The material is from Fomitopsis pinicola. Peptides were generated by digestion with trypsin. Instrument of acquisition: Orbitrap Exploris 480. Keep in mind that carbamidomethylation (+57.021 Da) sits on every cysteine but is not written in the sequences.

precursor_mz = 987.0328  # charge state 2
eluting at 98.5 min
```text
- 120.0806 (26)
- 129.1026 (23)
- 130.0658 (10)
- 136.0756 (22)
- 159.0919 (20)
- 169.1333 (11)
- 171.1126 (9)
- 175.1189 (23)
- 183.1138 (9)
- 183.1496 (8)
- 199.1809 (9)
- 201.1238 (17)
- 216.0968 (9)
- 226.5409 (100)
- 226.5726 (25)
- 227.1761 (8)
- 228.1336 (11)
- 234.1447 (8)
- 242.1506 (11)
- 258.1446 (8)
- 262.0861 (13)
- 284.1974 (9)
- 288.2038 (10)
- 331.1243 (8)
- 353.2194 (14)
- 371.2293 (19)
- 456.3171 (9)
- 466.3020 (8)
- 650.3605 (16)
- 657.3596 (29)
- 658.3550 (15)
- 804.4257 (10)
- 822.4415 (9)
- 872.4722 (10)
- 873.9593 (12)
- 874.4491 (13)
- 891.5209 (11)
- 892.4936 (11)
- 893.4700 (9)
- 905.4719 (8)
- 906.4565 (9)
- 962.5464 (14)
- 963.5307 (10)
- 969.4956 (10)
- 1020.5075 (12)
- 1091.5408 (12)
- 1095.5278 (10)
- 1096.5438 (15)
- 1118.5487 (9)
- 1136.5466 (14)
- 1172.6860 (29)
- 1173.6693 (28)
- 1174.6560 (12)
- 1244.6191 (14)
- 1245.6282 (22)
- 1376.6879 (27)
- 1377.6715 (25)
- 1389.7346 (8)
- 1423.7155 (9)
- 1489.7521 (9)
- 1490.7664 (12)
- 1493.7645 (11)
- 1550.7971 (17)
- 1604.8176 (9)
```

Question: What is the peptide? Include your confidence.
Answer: LSLGLIGDLADTFPDGQIK (prob. 99%)

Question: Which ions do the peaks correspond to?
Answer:
* 120.08 = F immonium
* 129.10 = y1-H2O
* 183.11 = b2-H2O
* 201.12 = b2
* 258.14 = internal-SLG
* 284.20 = internal-LGL
* 353.22 = b4-H2O
* 371.23 = b4
* 466.30 = b5-H2O
* 657.36 = y6
* 804.43 = y7
* 905.47 = y8
* 1020.51 = y9
* 1091.54 = y10
* 1376.69 = y13
* 1489.75 = y14
* 1490.77 = y14 isotope

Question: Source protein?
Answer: Importin-95 (DAEQUDRAFT_769338, A0A165LTR8, Daedalea quercina), residues 808 to 826; number of other genes with the same peptide: 1.

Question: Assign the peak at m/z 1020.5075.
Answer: The annotation at m/z 1020.5075 is y9, which stands for the last 9 residues (DTFPDGQIK), charge 1+.

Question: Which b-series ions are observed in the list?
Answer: b2 and b4.